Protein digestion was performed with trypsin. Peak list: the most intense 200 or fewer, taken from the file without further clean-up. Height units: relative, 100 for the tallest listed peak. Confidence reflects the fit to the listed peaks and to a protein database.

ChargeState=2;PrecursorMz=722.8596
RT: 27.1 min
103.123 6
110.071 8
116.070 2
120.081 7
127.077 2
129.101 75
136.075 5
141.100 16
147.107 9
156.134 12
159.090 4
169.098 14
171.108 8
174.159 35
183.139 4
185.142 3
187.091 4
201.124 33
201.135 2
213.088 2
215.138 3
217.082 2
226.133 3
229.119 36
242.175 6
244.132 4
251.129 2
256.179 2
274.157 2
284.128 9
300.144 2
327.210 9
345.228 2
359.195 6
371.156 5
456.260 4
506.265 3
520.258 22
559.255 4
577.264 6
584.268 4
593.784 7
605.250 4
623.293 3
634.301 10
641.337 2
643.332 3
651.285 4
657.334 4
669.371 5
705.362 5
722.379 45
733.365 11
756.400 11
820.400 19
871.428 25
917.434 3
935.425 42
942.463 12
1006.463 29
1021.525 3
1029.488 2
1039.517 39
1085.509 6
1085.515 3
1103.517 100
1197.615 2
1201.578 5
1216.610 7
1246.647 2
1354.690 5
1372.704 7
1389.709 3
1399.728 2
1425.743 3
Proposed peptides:
1) DLLPAN[Deamidated]SVNPM[Oxidation]TR - 0.85
2) DLLPAN[Deamidated]SVNP[Oxidation]MTR - 0.10
Too few site-determining ions to place the modification firmly.
Modified residues: deamidation on N6 and oxidation on M11 | Calculated monoisotopic mass: 1443.7028 Da | Share of listed intensity explained: 53% | Backbone bonds with an ion: 8 of 12 | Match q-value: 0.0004 | Order taken from the database: D1-L2, P10-R13
Interpreted peaks (best match):
ion	m/z
PA internal	169.10
a2	201.12
b2	229.12
PAN[Deamidated]S internal	371.16
y4-CH4SO	456.26
y4	520.26
PAN[Deamidated]SVN internal	584.27
y5	634.30
y6-CH4SO	669.37
y6	733.37
y7-CH4SO	756.40
y7	820.40
y8-CH4SO	871.43
y8	935.43
y9-CH4SO	942.46
y9	1006.46
y10-CH4SO	1039.52
y10-H2O	1085.51
y10	1103.52
y11	1216.61